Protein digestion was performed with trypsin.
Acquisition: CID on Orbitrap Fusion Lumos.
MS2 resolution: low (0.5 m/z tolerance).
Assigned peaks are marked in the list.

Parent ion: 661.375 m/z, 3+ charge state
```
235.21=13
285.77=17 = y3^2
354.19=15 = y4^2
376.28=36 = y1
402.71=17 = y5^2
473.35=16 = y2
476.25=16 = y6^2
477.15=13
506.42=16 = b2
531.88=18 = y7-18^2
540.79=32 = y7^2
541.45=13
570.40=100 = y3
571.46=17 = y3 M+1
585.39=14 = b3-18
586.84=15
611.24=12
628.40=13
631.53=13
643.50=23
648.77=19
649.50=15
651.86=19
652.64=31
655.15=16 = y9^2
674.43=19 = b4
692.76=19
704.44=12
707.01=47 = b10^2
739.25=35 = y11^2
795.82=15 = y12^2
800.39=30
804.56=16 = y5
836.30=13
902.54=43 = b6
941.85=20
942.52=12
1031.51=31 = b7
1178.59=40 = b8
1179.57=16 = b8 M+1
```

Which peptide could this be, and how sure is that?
{"[+229.1629]-YLPALDEFPHPPK[+229.1629]": 0.99}

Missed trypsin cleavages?
No site was missed.

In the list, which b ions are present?
b2, b4, b6, b7, b8 and b10.

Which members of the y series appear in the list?
y1, y2, y3, y4, y5, y6, y7, y9, y11 and y12.